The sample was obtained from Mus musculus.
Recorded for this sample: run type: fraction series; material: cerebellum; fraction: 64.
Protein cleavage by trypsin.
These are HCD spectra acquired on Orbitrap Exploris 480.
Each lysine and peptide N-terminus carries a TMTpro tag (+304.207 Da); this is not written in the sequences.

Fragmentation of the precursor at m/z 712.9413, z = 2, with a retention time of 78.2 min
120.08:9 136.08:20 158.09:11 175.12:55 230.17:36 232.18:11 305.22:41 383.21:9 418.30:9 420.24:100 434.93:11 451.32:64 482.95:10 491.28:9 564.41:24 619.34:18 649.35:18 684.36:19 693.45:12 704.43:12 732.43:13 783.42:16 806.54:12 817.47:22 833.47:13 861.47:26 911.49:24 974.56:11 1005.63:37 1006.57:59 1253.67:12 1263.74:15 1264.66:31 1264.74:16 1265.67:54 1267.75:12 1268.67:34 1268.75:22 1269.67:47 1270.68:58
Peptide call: DAQIELK
Estimated probability: 45%
Close rivals: DAQILEK - 30%
The peaks leave doubt about the order of one residue pair.
Neutral mass: 1423.868 Da
Peak assignments (top candidate): 420.24 -> b1; 451.32 -> y1; 305.22 -> whole tag; 1005.63 -> y6; 861.47 -> b5; 564.41 -> y2; 619.34 -> b3; 833.47 -> a5; 732.43 -> b4; 806.54 -> y4; 693.45 -> y3; 704.43 -> precursor-NH3++; 974.56 -> b6; 491.28 -> b2